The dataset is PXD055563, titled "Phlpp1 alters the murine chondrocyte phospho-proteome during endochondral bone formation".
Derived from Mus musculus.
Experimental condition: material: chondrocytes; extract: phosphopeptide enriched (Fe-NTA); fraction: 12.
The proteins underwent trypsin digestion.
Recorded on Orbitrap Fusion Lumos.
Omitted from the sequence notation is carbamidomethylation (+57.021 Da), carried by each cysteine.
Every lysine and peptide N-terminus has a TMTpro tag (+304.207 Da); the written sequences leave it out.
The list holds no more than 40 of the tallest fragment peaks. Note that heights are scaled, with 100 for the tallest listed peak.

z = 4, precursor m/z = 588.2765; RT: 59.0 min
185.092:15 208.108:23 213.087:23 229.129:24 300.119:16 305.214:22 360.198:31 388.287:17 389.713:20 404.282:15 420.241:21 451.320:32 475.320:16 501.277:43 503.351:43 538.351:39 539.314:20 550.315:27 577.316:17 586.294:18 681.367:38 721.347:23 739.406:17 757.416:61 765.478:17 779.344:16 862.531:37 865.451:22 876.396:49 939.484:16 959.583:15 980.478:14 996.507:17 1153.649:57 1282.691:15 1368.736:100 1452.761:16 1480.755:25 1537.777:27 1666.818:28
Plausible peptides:
1. DWDKES[+79.9663]EGEEPAGGR (99%)
Theoretical neutral mass: 2349.0771 Da
Mass error: -0.1 ppm
Intensity explained: 27%
Backbone bonds with an ion: 7 of 14
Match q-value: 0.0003
Source protein: RRP15-like protein (Rrp15, Q9CYX7)
Position in protein: 260-274
Neutral mass: 2349.077 Da
Residues whose order the peaks leave open: W2-D3, S6-E9, A12-R15
Interpreted peaks:
m/z 229.129: y5++
m/z 305.214: whole tag
m/z 360.198: y4
m/z 420.241: b1
m/z 586.294: y6
m/z 721.347: b3
m/z 1153.649: b4
m/z 1282.691: b5
m/z 1480.755: b7-H3PO4
m/z 1537.777: b8-H3PO4
m/z 1666.818: b9-H3PO4